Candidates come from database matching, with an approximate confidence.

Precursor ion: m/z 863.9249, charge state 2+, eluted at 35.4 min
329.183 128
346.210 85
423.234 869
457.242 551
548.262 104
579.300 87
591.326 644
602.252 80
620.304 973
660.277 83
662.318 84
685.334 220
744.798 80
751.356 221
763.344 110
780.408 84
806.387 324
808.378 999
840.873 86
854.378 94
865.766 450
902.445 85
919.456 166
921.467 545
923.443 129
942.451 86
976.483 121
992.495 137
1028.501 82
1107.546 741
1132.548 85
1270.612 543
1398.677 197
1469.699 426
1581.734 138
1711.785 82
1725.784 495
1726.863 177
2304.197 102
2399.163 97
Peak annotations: 329.183 (b3) | 423.234 (y4) | 457.242 (b4) | 591.326 (y6) | 620.304 (b5) | 751.356 (y7) | 806.387 (b6) | 808.378 (y8) | 902.445 (b7-NH3) | 919.456 (b7) | 921.467 (y9) | 976.483 (b8) | 1107.546 (y10) | 1270.612 (y11) | 1398.677 (y12) | 1469.699 (y13)
Candidate peptides:
  [Carbamidomethyl]-SIAQYWLGC[Carbamidomethyl]PAPGHL (prob. 0.65)
  anything else (prob. 0.35)
Precursor neutral mass: 1725.835 Da

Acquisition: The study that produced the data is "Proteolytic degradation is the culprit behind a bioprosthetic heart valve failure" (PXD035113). Source organism: Homo sapiens. Digestion: trypsin. Tandem mass spectra were obtained on maXis.